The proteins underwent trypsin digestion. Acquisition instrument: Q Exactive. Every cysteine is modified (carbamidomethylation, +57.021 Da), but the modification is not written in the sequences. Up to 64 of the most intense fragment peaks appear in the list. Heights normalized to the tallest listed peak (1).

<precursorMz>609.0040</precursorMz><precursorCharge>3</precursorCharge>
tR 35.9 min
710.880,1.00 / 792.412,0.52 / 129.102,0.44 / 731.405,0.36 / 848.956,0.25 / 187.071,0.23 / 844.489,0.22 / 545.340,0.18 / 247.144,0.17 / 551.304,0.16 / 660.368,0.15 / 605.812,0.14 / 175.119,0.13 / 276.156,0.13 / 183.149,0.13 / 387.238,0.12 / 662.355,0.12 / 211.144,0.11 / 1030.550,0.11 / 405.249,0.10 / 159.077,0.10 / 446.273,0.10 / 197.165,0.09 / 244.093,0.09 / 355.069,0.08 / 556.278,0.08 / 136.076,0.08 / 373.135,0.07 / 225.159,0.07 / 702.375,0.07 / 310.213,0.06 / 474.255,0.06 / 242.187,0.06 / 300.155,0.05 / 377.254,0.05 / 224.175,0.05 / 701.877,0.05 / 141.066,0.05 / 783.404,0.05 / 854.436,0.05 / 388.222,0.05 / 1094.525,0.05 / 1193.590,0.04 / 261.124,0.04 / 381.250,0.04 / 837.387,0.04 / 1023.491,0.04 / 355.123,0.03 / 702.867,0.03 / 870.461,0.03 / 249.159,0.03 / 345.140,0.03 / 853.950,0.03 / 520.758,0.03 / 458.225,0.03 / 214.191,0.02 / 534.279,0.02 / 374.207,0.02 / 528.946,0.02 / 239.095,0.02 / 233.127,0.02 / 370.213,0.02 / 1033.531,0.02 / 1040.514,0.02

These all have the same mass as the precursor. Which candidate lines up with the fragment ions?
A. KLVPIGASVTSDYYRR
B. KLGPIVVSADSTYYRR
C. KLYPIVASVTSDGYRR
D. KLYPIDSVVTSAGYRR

C = KLYPIVASVTSDGYRR. The matched b and y ions number 4 for A, 4 for B, 13 for C and 10 for D.

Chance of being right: 0.99
Identified fragments:
136.076  Y immonium
141.066  int AS-H2O
159.077  int AS
175.119  y1
183.149  int PI-CO
211.144  int PI
214.191  a2
224.175  b2-H2O
225.159  b2-NH3
233.127  int YP-CO
242.187  b2
261.124  int YP
276.156  y4++
310.213  int PIV
374.207  int LYP
377.254  a3
381.250  int PIVA
387.238  b3-H2O
388.222  b3-NH3
405.249  b3
474.255  y13+++
520.758  y9++
534.279  y4-NH3
551.304  y4
556.278  y10++
605.812  y11++
662.355  y12++
701.877  y13-H2O++
702.375  y13-H2O++ isotope
710.880  y13++
783.404  y14-H2O++
792.412  y14++
837.387  y7-NH3
848.956  y15++
1023.491  y9-NH3
1040.514  y9
1094.525  y10-NH3
1193.590  y11-NH3